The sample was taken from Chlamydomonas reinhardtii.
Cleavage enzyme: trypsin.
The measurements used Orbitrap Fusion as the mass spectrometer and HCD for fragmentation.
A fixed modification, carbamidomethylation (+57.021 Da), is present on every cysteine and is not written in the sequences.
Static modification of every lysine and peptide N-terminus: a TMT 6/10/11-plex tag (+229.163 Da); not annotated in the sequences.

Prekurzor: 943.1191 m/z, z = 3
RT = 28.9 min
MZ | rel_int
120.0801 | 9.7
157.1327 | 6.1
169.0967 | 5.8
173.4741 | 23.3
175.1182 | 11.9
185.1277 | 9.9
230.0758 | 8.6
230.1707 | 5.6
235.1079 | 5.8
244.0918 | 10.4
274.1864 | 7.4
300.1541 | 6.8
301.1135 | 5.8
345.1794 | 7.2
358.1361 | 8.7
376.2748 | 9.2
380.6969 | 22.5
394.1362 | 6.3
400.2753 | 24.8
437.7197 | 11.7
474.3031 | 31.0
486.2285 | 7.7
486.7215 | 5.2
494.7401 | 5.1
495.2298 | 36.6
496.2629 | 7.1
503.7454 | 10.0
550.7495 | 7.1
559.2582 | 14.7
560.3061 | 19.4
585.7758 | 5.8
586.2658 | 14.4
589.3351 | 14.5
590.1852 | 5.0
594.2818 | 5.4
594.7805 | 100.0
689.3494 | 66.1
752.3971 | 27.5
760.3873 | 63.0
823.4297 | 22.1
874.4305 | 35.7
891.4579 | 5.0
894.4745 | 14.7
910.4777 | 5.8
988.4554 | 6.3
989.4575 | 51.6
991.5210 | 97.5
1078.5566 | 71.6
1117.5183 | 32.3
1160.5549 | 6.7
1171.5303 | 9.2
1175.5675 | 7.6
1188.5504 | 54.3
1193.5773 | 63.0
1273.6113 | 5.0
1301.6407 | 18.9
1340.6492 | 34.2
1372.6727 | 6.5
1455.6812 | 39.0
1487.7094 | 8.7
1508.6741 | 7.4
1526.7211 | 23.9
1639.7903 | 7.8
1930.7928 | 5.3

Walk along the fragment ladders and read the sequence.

Converting the precursor at m/z 943.1191 (3+) to neutral mass gives 2826.335 Da.

y series | from C-terminus | start H2O + H+ (19.018):
y1 175.1182: +156.1004 = R
y2 274.1864: +99.0682 = V
y4 474.3031: +200.1167 = a gap that may be L/I + S, or T + V (this step gives no order)
y5 589.3351: +115.0320 = D
y6 752.3971: +163.0620 = Y
y7 823.4297: +71.0326 = A
y8 894.4745: +71.0448 = A
y9 991.5210: +97.0465 = P
y10 1078.5566: +87.0356 = S
y11 1193.5773: +115.0207 = D
y12 1340.6492: +147.0719 = F
y13 1455.6812: +115.0320 = D
y14 1526.7211: +71.0399 = A
y15 1639.7903: +113.0692 = L/I
Difference between MH+ and the last y ion: 1187.55 = a stretch that the mass alone does not identify

The b-ion series, read from the N-terminus, with a start of 1.007 (one proton):
b2 400.2753: +399.2680 = a gap that may be A + V, or G + L/I, after taking off the terminal +229.16 (this step gives no order)
b3 560.3061: +160.0308 = C(+57.02)
b4 689.3494: +129.0433 = E
b5 760.3873: +71.0379 = A
b6 874.4305: +114.0432 = N
b7 989.4575: +115.0270 = D
b8 1117.5183: +128.0608 = Q
b9 1188.5504: +71.0321 = A
b10 1301.6407: +113.0903 = L/I
b11 1372.6727: +71.0320 = A
b12 1487.7094: +115.0367 = D

Combined: <399.2680>CEANDQALADFDSPAAYD<200.1167>VR. These steps give only the mass of each gap. Any L could be I.

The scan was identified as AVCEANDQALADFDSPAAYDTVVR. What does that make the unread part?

(tmt)-AV weighs 399.268, for the gap of 399.2680.
TV weighs 200.116, for the gap of 200.1167.
Its calculated mass is 2826.333 Da, and the precursor gives 2826.335.

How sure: near certain
Interpreted peaks:
F immonium: 120.0801
internal AL-28: 157.1327
internal PA: 169.0967
y1: 175.1182
internal AL: 185.1277
internal ND: 230.0758
tag ion: 230.1707
internal AY: 235.1079
internal DQ: 244.0918
y2: 274.1864
internal LAD: 300.1541
internal AND: 301.1135
internal NDQ: 358.1361
b2: 400.2753
y4: 474.3031
y9^2+: 496.2629
b3: 560.3061
y5: 589.3351
b4: 689.3494
y6: 752.3971
b5: 760.3873
y7: 823.4297
b6: 874.4305
y8: 894.4745
b7: 989.4575
y9: 991.5210
y10: 1078.5566
b8: 1117.5183
a9: 1160.5549
b9-17: 1171.5303
y11-18: 1175.5675
b9: 1188.5504
y11: 1193.5773
b10: 1301.6407
y12: 1340.6492
b11: 1372.6727
y13: 1455.6812
b12: 1487.7094
y14: 1526.7211
y15: 1639.7903